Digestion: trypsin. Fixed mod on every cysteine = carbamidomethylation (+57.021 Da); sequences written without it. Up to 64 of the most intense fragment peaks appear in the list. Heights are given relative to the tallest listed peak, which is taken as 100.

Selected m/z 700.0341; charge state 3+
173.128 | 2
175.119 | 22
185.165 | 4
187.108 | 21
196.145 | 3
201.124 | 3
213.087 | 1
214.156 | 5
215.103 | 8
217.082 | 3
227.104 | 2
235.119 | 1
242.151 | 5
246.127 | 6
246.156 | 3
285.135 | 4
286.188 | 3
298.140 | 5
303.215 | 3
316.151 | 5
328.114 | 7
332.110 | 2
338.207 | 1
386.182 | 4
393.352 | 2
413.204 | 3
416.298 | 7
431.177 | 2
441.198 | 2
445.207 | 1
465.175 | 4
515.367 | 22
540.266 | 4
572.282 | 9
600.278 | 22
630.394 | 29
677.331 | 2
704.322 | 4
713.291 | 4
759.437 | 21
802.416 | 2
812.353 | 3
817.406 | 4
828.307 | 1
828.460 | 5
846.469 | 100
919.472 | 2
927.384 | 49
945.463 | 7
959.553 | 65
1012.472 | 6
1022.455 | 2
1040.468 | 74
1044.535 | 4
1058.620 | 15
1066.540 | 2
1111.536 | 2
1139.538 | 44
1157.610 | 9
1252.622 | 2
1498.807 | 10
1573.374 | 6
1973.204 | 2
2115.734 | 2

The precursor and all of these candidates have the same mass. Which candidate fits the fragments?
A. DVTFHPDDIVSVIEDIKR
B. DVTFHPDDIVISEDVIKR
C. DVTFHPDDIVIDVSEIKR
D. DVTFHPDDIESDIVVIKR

B
Compare the matched b and y ions: 13 for A, 18 for B, 15 for C and 12 for D.

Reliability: 0.99
Labelled peaks:
y1: 175.119
y2: 303.215
y3: 416.298
y4: 515.367
y5: 630.394
y6: 759.437
y7: 846.469
y8: 959.553
y9: 1058.620
y13: 1498.807
b2: 215.103
b3: 316.151
b5: 600.278
b7: 812.353
b8: 927.384
b9: 1040.468
b10: 1139.538
b11: 1252.622
y2-NH3: 286.188
y7-H2O: 828.460
b3-H2O: 298.140
b4-H2O: 445.207
b9-H2O: 1022.455
a2: 187.108
a5: 572.282
a9: 1012.472
a10: 1111.536
int VT-CO: 173.128
int VT: 201.124
int PD: 213.087
int SE: 217.082
int HP: 235.119
int FH: 285.135
int PDD: 328.114
int SED: 332.110
int TFH: 386.182
int SEDV: 431.177
int PDDI: 441.198
int HPDD: 465.175
int PDDIV: 540.266